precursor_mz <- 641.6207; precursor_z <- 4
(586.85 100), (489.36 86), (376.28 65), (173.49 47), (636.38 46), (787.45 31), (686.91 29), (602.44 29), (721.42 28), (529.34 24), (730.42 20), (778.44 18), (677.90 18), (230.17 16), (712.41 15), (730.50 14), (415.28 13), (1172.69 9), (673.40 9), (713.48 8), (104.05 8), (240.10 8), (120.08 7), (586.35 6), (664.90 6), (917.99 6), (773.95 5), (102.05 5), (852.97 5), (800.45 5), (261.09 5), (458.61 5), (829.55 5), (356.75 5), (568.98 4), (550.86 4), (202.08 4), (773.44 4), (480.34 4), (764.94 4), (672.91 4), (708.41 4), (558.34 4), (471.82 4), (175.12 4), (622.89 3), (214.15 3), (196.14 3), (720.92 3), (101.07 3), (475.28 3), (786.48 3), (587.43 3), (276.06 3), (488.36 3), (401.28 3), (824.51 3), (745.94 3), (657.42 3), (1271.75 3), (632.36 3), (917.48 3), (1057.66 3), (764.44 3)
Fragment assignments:
m/z 101.07: imm(Q)
m/z 102.05: imm(E)
m/z 104.05: imm(M)
m/z 202.08: internal SN
m/z 230.17: intact tag
m/z 261.09: internal ME
m/z 376.28: y1
m/z 415.28: b3++
m/z 471.82: b4++
m/z 489.36: y2
m/z 529.34: b5++
m/z 586.85: b6++
m/z 587.43: b1
m/z 602.44: y3
m/z 636.38: b7++
m/z 677.90: b8-H2O++
m/z 686.91: b8++
m/z 713.48: y4-NH3
m/z 721.42: b9-H2O++
m/z 730.42: b9++
m/z 730.50: y4
m/z 778.44: b10-H2O++
m/z 787.45: b10++
m/z 829.55: b3
m/z 852.97: b11++
m/z 917.48: b12++
m/z 917.99: b12++ iso1
m/z 1057.66: b5
m/z 1172.69: b6
m/z 1271.75: b7
Top candidate: [TMT6plex]-K[TMT6plex]LELDDVTSNMEQIIK[TMT6plex]
How sure: 0.99
Formula: C104[13C]12H198N23[15N]3O35S | Theoretical neutral mass: 2562.4547 Da | Explained intensity: 76% | Bonds covered: 14 of 15 | Measured neutral mass: 2562.454 Da | Termini: one end was not made by the enzyme

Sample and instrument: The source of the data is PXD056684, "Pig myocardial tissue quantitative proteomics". Sample from Sus scrofa domesticus. The sample: strain: Large White; material: myocardial tissue. The protease used was trypsin. For these measurements the instrument was Orbitrap Fusion and fragmentation was done by HCD.